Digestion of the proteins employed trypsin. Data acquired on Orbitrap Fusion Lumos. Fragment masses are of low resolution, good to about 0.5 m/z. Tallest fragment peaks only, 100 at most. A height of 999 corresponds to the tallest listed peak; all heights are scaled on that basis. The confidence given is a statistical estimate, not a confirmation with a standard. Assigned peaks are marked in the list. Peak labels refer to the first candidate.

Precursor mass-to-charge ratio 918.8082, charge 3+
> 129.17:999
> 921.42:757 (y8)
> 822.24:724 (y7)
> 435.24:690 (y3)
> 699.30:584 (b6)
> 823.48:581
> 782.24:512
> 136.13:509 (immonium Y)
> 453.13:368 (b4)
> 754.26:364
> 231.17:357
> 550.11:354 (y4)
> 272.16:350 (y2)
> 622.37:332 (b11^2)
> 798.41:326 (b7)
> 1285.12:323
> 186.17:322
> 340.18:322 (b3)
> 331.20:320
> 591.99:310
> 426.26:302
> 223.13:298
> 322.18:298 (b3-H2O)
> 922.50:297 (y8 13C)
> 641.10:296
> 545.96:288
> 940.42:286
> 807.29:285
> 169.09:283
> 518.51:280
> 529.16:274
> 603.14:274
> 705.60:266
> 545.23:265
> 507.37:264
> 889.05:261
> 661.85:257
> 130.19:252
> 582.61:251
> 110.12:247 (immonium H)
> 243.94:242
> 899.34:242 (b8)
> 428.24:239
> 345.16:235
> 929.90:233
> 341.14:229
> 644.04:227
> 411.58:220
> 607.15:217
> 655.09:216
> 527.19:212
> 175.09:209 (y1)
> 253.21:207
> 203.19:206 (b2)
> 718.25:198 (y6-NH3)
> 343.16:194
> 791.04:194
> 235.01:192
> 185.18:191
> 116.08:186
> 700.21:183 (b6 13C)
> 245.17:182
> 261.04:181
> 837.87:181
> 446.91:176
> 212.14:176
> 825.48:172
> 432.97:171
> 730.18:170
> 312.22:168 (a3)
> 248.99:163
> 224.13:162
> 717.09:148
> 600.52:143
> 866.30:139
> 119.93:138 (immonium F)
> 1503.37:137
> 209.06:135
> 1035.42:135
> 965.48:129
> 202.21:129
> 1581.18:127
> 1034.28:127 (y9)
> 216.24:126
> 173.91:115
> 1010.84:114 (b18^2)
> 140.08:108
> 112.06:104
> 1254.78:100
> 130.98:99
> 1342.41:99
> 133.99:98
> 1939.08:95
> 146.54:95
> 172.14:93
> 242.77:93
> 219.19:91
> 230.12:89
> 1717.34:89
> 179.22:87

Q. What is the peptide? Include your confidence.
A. TTHLFVVTTENVQSYIVSGKDYPR
Match confidence: firm

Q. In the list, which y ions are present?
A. y1, y2, y3, y4, y7, y8 and y9.

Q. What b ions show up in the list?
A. b2, b3, b4, b6, b7, b8, b11 and b18.

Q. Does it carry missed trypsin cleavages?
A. 1 skipped, after K20.

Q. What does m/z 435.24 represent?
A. m/z 435.24, ion y3, the last 3 residues (YPR), charge 1+.